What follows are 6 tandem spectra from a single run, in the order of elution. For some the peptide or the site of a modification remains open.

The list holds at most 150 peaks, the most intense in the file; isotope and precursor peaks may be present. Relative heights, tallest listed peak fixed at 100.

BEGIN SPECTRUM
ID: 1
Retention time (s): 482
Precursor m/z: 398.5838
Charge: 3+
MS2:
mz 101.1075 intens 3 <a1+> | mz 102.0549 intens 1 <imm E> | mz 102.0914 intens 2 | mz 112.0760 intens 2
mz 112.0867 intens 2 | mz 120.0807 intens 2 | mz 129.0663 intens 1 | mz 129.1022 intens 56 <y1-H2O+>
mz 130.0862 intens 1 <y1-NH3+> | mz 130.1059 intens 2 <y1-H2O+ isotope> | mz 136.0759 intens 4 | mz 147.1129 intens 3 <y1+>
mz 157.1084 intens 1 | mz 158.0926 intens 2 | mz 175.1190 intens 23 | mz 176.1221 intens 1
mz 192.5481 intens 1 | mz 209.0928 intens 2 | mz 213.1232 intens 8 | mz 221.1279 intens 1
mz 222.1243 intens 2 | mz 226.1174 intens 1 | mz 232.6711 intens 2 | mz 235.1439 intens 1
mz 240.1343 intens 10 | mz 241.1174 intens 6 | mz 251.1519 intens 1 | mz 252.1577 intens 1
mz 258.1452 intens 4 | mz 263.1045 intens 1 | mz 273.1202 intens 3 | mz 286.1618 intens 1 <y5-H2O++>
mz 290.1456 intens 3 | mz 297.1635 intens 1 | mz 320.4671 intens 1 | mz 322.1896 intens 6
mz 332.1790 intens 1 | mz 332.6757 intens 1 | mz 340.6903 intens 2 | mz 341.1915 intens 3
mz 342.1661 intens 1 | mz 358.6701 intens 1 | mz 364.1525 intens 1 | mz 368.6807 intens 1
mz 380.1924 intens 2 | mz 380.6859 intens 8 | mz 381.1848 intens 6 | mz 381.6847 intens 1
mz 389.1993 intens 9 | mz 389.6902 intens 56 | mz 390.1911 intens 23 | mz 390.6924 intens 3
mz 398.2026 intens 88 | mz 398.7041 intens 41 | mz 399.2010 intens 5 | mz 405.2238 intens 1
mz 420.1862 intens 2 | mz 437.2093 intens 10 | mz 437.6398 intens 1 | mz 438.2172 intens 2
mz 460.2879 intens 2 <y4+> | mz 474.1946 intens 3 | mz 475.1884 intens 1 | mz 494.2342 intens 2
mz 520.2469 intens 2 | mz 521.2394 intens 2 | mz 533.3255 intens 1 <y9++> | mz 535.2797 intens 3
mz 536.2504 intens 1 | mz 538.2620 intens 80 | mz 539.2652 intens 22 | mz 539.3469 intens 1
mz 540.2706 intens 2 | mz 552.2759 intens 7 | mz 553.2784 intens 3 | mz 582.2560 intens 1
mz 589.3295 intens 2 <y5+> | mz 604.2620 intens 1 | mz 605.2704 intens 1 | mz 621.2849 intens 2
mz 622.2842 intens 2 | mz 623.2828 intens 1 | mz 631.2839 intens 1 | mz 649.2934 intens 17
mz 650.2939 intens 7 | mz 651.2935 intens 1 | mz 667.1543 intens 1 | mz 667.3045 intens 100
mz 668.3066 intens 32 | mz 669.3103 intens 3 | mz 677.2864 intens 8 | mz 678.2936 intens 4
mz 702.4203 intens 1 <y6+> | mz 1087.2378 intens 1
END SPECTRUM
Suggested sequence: KHLILEANKK, 0.70
Measured neutral mass: 1192.730 Da

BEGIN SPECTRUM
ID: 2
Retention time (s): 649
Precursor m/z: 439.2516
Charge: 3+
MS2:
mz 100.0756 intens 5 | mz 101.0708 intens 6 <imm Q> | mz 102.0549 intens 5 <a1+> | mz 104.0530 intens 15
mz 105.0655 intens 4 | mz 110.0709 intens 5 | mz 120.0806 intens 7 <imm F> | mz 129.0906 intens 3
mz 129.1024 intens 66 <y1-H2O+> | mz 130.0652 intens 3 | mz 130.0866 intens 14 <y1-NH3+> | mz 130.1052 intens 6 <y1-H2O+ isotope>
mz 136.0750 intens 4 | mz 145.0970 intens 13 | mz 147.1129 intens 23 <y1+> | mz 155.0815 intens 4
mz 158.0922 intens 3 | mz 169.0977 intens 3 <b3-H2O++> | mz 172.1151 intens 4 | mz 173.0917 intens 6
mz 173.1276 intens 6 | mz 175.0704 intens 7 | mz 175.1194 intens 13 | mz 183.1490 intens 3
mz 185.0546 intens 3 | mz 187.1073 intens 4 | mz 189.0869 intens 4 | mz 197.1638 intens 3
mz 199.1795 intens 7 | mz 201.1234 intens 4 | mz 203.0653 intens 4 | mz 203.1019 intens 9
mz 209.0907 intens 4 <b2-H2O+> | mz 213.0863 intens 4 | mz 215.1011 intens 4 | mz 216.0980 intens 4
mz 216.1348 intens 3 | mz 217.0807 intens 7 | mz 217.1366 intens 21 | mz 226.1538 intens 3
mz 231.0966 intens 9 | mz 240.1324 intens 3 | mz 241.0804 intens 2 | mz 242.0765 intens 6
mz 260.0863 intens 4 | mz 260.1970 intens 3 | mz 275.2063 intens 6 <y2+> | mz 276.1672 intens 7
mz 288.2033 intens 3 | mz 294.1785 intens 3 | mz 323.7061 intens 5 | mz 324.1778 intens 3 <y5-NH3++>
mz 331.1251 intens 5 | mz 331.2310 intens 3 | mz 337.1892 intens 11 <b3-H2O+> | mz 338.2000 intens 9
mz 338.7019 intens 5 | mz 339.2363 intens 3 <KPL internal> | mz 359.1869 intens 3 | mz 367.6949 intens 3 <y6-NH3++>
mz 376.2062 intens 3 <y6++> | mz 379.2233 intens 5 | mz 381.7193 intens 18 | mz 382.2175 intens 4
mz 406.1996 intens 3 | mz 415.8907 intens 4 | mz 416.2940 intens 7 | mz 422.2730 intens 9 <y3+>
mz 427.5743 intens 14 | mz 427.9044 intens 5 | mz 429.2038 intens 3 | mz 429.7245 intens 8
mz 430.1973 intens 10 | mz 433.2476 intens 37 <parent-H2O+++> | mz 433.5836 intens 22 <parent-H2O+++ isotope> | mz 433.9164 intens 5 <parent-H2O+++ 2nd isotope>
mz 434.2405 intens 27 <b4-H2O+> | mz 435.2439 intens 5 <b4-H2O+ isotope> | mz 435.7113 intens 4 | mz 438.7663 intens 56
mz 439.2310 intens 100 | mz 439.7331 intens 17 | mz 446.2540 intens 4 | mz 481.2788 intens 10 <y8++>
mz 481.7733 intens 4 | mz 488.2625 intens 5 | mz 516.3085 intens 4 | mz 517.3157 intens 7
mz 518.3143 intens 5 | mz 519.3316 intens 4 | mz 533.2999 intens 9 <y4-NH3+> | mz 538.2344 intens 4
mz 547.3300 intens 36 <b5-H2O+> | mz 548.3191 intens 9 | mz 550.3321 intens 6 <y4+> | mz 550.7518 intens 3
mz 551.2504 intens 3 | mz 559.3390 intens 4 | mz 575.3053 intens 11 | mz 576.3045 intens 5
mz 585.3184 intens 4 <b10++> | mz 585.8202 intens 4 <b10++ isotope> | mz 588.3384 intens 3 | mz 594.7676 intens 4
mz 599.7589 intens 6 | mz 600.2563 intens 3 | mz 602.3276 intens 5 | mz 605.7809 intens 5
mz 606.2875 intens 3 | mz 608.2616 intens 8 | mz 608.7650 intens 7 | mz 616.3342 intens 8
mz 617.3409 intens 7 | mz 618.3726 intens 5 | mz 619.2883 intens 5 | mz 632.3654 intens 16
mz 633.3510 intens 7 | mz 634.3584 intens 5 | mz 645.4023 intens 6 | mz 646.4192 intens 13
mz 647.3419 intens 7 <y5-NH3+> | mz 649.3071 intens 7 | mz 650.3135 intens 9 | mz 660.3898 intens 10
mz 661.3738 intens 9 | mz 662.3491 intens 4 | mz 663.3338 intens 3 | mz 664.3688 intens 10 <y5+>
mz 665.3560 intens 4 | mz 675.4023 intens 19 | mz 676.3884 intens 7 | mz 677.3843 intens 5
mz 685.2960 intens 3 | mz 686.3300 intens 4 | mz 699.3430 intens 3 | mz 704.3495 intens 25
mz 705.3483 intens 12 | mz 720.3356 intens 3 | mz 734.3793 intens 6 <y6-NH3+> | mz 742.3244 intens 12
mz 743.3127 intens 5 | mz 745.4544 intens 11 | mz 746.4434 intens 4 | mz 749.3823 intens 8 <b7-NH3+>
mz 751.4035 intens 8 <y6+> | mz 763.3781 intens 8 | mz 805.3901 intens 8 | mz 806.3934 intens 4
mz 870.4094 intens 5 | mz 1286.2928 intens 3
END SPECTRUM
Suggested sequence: EPKPLSNQFKK, 0.99
Molecular formula: C60H98N16O17
Species: Cellulophaga lytica
Measured neutral mass: 1314.733 Da

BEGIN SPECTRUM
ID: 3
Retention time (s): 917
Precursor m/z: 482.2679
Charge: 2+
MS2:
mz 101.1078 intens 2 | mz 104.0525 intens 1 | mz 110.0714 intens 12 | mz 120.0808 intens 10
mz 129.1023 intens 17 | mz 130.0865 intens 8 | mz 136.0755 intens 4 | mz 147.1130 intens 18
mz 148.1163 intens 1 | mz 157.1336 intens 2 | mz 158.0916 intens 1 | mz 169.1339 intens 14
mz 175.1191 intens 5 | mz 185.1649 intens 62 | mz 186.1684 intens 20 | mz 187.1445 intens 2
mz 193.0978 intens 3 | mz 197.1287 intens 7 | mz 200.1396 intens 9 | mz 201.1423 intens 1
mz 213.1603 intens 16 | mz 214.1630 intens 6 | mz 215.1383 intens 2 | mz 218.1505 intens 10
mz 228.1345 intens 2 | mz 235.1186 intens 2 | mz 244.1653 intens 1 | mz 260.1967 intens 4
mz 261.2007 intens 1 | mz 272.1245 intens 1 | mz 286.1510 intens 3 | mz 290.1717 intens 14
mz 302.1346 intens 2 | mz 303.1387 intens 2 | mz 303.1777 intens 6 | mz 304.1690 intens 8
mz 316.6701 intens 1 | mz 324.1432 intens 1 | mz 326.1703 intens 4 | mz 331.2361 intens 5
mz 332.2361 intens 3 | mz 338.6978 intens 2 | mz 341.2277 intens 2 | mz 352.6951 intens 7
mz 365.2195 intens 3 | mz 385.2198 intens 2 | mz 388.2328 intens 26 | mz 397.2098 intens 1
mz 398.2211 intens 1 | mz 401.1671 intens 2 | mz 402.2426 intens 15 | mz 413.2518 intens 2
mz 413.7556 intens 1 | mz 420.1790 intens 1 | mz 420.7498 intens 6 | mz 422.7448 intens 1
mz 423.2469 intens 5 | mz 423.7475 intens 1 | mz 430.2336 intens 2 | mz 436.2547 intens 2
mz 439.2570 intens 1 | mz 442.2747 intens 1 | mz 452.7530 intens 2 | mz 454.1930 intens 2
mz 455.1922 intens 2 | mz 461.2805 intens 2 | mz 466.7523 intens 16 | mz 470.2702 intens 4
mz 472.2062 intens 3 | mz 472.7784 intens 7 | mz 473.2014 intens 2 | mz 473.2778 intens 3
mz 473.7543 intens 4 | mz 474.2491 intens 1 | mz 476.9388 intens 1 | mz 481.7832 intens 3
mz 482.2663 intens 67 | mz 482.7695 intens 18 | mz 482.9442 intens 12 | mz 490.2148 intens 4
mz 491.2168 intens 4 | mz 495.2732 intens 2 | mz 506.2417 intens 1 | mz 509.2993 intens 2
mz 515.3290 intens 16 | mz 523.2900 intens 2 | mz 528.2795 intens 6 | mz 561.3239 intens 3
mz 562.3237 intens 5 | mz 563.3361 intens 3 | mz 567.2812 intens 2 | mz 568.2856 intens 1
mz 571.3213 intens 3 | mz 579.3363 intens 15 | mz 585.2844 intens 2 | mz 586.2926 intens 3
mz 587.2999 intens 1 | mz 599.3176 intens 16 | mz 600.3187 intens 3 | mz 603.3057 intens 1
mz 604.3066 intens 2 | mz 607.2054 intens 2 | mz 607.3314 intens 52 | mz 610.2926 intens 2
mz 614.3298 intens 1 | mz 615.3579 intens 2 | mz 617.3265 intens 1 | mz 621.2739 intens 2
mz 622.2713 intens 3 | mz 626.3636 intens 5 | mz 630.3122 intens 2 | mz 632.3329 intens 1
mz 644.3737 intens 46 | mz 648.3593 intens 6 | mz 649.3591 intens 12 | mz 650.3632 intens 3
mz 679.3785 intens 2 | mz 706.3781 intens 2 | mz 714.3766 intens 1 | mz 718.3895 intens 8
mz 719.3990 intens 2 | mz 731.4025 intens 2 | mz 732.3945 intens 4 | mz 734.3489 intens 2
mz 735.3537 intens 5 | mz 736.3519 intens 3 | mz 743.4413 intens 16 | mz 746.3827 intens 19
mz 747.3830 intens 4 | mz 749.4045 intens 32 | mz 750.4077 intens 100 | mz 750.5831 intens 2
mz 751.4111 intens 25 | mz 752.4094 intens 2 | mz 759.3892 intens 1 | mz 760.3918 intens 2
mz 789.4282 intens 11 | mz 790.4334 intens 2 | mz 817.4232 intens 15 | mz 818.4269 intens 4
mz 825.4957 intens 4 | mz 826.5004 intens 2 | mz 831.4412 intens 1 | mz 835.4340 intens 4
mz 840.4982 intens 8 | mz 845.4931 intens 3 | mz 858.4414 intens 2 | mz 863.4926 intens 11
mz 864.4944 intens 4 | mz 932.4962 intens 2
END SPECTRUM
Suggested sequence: unidentified
Measured neutral mass: 962.521 Da
Several fragments fit a peptide of similar m/z: ALREHPVEIVGAR (3+), giving y1+ 175.1191, y3+ 303.1777, b3+ 341.2277, y4+ 402.2426, b4+ 470.2702, y5+ 515.3290, b5+ 607.3314, y6+ 644.3737, y7+ 743.4413, y8+ 840.4982, b8+ 932.4962

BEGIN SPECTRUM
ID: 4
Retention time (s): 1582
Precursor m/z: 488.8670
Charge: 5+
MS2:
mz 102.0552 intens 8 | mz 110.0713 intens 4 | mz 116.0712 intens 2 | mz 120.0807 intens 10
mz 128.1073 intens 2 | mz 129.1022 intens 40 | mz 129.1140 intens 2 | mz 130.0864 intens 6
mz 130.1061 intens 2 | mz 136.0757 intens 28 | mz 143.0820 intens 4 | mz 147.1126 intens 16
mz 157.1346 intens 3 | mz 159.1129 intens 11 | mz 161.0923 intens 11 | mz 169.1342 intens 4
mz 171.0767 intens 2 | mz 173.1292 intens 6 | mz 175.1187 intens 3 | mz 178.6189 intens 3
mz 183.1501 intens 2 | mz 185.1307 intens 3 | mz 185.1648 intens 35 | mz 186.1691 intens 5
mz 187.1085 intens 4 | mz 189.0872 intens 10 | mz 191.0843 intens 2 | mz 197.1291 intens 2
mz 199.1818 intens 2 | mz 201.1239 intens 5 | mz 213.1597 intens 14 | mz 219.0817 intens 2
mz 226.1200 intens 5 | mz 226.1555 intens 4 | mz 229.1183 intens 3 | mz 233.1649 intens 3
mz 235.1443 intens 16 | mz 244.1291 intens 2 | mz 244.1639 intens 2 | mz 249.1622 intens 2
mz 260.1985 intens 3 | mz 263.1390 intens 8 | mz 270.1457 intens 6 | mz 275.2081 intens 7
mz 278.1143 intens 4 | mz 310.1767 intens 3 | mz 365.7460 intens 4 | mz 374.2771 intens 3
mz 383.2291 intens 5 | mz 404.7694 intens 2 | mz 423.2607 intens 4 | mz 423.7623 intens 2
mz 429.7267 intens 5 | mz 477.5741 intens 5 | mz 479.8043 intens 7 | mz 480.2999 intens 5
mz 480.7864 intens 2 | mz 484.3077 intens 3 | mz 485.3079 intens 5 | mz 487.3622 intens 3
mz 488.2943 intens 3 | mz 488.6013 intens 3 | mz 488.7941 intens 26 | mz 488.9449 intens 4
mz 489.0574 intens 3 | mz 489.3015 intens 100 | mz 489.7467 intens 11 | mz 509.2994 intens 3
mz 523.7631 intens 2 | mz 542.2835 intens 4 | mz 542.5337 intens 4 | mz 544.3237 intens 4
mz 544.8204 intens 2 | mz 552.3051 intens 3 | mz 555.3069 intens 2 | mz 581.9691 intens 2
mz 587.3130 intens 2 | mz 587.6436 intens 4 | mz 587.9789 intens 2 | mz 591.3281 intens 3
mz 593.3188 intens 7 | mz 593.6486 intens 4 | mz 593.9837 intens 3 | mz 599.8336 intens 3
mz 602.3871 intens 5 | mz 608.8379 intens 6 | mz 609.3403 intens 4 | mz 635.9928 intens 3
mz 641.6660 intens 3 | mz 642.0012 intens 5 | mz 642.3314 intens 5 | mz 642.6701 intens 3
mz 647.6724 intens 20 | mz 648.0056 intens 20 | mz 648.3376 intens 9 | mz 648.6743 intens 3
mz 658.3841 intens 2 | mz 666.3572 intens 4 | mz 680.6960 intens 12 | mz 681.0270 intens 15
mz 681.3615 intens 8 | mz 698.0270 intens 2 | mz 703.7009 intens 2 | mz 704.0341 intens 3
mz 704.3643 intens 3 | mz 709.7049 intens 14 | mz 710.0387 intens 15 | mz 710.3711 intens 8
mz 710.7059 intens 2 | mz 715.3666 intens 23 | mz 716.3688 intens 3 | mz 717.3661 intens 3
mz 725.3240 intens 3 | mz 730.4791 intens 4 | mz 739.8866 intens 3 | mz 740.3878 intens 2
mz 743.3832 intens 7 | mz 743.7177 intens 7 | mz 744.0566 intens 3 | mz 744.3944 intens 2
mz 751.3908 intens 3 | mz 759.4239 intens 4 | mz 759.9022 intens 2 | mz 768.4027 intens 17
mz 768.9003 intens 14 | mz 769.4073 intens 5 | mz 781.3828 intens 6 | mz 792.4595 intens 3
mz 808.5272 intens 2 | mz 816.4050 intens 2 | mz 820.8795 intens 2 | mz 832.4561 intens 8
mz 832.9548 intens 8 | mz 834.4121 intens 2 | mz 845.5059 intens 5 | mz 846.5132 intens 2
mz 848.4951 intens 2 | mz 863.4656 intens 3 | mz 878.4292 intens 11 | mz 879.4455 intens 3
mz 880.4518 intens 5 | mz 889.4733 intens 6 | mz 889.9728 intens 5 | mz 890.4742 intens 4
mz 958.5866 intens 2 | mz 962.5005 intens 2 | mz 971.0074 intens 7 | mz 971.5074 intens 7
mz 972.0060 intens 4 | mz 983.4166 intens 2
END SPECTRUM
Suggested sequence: no reliable match
Measured neutral mass: 2439.299 Da

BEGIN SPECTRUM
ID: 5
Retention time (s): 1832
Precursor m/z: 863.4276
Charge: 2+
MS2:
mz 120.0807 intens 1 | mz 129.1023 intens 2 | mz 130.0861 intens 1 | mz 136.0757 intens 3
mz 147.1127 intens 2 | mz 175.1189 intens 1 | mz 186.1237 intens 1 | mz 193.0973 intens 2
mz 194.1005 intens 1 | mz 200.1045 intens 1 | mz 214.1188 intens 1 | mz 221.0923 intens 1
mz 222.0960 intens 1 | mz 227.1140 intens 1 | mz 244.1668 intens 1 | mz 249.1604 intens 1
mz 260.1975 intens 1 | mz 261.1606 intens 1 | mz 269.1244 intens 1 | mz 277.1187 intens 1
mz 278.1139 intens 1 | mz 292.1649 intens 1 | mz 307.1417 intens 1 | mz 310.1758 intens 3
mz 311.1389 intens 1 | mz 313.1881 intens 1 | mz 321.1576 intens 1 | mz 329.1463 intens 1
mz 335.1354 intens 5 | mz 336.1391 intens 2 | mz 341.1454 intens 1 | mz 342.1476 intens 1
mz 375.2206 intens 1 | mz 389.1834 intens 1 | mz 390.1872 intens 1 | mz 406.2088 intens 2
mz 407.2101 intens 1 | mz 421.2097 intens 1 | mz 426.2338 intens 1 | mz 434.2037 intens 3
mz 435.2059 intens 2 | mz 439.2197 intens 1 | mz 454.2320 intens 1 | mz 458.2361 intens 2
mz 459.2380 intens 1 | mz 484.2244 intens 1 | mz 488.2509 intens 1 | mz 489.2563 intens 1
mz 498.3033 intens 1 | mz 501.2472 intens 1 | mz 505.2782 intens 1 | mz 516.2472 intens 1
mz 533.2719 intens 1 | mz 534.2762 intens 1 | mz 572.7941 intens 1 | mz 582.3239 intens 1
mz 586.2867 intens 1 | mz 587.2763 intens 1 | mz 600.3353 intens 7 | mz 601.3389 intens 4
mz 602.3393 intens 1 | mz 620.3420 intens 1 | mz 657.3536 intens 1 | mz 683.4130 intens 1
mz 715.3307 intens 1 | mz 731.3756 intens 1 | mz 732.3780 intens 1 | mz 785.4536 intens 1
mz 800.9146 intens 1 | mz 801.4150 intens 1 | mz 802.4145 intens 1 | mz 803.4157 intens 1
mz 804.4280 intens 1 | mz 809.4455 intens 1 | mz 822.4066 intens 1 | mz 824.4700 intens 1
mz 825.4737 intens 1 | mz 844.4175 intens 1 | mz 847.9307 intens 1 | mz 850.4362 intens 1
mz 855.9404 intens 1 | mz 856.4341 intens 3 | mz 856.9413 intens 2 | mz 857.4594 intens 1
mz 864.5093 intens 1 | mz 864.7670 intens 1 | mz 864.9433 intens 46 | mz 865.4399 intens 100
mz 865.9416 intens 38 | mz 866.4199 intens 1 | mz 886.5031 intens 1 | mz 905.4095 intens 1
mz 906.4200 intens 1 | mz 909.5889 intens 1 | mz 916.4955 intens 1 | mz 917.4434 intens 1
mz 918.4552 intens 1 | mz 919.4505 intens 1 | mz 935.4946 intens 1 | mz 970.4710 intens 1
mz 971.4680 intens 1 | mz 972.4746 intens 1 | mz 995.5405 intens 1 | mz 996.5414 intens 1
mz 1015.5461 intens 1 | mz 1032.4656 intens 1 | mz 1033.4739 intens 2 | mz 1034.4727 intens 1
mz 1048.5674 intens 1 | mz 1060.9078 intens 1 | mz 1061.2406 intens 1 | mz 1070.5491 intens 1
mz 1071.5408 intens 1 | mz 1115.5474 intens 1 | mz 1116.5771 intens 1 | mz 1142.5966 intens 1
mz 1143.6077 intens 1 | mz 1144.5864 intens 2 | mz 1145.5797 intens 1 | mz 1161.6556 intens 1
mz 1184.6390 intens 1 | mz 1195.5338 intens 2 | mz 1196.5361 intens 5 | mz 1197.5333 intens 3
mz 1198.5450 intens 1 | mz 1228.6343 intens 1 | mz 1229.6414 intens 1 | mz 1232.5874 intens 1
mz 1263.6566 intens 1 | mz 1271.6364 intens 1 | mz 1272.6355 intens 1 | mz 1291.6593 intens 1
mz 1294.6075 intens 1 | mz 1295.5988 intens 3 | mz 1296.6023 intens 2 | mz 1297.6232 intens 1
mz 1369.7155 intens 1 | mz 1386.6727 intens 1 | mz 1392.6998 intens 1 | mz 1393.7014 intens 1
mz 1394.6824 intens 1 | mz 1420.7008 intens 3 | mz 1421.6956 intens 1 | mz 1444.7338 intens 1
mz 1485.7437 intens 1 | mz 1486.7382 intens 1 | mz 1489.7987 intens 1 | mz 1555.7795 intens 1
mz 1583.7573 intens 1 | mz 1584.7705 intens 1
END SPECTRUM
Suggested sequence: no peptide assigned
Measured neutral mass: 1724.841 Da
Several fragments fit a peptide of similar m/z: GYNVVYDDAMPQDLK (2+), giving y1+ 147.1127, b2+ 221.0923, y2+ 260.1975, b3+ 335.1354, b4+ 434.2037, b5+ 533.2719, y5+ 600.3353, y6+ 731.3756, y7+ 802.4145, y8+ 917.4434, y9+ 1032.4656, y10+ 1195.5338

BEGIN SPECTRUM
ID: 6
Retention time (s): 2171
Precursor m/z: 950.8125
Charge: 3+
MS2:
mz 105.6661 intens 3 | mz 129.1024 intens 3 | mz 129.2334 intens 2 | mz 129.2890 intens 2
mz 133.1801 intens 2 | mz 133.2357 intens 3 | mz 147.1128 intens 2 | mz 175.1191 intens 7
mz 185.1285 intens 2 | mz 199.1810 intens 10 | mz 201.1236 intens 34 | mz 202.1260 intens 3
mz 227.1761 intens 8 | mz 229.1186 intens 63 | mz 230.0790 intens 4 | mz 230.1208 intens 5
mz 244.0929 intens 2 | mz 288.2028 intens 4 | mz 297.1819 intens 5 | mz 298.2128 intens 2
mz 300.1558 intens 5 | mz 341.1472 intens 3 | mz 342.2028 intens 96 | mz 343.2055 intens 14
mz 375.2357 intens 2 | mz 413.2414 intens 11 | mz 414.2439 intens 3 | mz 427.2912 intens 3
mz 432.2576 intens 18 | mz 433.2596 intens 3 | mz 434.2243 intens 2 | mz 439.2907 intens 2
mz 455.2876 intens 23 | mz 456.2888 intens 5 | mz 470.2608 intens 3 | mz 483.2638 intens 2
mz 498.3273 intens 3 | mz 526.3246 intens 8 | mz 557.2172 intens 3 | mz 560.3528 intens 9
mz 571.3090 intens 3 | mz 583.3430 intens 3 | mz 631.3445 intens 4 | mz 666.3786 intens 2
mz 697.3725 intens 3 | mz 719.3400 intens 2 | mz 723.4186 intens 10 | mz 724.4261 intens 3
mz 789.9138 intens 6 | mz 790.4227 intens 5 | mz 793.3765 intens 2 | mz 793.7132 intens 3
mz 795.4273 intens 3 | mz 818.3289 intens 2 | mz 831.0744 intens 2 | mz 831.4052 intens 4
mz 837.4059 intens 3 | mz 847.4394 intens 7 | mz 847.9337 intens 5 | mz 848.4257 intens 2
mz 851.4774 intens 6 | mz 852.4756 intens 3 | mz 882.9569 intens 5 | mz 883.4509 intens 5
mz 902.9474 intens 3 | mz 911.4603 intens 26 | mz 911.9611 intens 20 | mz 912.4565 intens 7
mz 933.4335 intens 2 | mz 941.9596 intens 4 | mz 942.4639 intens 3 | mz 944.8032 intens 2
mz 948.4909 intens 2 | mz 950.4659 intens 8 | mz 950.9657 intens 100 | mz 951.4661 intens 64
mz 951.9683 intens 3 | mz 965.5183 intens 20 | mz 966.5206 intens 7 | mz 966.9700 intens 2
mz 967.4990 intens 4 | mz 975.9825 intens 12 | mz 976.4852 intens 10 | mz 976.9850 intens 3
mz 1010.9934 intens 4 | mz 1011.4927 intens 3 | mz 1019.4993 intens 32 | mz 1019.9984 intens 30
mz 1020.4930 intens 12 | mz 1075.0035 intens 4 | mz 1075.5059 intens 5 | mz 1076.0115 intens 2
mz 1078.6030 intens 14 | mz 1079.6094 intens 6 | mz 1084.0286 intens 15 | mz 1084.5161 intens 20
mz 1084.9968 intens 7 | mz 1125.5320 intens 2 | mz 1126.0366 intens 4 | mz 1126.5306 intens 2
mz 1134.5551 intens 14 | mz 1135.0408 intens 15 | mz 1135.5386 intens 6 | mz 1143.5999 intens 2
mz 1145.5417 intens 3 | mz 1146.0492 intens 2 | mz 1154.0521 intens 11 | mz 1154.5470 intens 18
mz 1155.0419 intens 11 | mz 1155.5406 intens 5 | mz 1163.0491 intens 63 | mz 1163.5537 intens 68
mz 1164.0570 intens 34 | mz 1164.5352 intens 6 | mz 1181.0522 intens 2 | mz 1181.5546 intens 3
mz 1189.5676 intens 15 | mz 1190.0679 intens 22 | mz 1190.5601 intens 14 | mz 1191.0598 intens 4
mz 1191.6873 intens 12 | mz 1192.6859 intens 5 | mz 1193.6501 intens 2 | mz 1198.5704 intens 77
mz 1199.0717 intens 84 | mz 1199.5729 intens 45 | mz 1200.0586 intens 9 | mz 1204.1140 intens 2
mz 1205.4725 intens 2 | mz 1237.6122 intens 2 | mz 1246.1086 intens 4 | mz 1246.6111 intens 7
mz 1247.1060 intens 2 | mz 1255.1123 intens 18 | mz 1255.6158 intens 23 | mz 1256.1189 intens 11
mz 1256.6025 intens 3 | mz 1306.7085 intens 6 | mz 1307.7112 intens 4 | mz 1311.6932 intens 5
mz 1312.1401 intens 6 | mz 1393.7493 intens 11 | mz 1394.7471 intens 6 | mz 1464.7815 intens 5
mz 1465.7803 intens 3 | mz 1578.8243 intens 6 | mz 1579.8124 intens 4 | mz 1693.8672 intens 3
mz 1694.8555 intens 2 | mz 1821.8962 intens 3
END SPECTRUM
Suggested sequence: unknown
Measured neutral mass: 2849.416 Da

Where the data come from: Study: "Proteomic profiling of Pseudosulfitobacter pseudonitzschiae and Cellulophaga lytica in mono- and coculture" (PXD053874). The study's record names Cellulophaga lytica and Pseudosulfitobacter pseudonitzschiae. Conditions of this sample: material: cells from agar colonies; medium: RMAR agar (1.2% agar). Protein cleavage by trypsin. Spectra were acquired by HCD fragmentation; the instrument was Orbitrap Exploris 480.